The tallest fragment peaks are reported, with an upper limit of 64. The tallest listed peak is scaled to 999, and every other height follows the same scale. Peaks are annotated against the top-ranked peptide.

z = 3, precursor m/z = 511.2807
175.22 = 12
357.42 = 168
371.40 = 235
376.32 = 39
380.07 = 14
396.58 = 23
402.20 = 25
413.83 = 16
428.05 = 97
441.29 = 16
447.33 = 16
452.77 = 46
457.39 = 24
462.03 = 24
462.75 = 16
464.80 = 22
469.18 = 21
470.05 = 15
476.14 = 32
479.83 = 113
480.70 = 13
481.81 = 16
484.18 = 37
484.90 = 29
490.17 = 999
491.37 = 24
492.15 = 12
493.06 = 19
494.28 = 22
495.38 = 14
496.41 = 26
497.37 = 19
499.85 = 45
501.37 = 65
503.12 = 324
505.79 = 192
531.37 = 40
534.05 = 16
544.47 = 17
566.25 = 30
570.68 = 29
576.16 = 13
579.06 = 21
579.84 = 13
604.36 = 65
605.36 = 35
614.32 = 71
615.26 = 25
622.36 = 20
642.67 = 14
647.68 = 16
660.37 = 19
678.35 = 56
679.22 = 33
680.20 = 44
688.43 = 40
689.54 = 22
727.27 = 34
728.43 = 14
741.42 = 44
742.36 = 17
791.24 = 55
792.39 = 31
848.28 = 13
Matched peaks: 371.40 b(4)^2, 402.20 y(3), 428.05 b(5)^2, 457.39 b(2), 464.80 y(7)^2, 501.37 b(6)^2, 531.37 y(4), 604.36 b(3), 622.36 b(8)^2, 678.35 y(5), 741.42 b(4), 742.36 b(4) isotope
What it could be: {"[TMT6plex]-VQFHLM[Oxidation]ELNR": "99%"}
Modifications: a TMT 6/10/11-plex tag on the N-terminus and oxidation on M6
Formula: C65[13C]4H111N18[15N]O18S
Calculated monoisotopic mass: 1530.8180 Da
Backbone bonds with an ion: 7 of 9
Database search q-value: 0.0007
Source protein: FAST kinase domain-containing protein 1, mitochondrial (FASTKD1, Q53R41)
Observed mass: 1530.820 Da
Order not shown by the fragments: V1-Q2, N9-R10

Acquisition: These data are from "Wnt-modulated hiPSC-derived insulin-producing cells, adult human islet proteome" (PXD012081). Organism of origin: Homo sapiens. Sample conditions: run type: fraction series; material: hiPSC-derived pancreatic endocrine cells and adult pancreatic islets (mixed in TMT pool); extract: basic pH reversed-phase peptide fraction. Enzyme: trypsin. Mass spectrometer Orbitrap Fusion, fragmentation CID. Fragment tolerance: 0.5 m/z.